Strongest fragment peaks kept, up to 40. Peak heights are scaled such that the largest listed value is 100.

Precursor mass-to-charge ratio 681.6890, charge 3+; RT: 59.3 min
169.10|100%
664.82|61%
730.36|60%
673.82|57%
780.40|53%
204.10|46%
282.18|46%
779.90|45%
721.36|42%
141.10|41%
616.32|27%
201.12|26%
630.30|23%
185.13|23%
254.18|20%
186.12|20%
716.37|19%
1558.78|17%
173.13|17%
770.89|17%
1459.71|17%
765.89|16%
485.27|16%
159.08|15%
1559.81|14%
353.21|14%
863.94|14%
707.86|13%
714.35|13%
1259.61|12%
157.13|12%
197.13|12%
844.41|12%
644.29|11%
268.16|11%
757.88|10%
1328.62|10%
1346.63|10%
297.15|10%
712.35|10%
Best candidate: GKETSLKDGDEVSIVPAIAGG (probable)
Mods: none
Molecular formula: C87H147N23O33
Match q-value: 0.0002
Protein: Molybdopterin synthase sulfur carrier subunit (NITMOv2_2400, A0A0K2GCY2)
Organism: Nitrospira moscoviensis
Stretches of unproven order: G1-K2, E3-L6, K7-V12, P16-A17, A19-G21
Ion assignments: 204.10 y3 | 485.27 y6 | 186.12 b2 | 616.32 b6 | 1259.61 b12 | 630.30 b12^2 | 1346.63 b13 | 673.82 b13^2 | 1459.71 b14 | 730.36 b14^2 | 1558.78 b15 | 779.90 b15^2 | 863.94 b17^2 | 169.10 b2-NH3 | 297.15 b3-H2O | 1328.62 b13-H2O | 664.82 b13-H2O^2 | 721.36 b14-H2O^2 | 770.89 b15-H2O^2 | 157.13 internal-AI-CO | 173.13 internal-SL-CO | 185.13 internal-AI | 197.13 internal-VP | 201.12 internal-SL | 268.16 internal-VPA | 282.18 internal-PAI | 353.21 internal-PAIA | 780.40 b15^2 13C

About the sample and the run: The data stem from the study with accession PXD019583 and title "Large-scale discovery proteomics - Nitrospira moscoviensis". The analysed material came from Nitrospira moscoviensis. Sample conditions: run type: fraction series; strain: M-1; genome: NZ_CP011801.1; material: cells; medium: NOB mineral salts medium with nitrite; setting: membrane bioreactor, steady state; extract: soluble protein fraction, high pH reversed-phase fractionated; fraction: high pH fraction 3. Peptides were generated by digestion with trypsin. Acquisition was done on Q Exactive.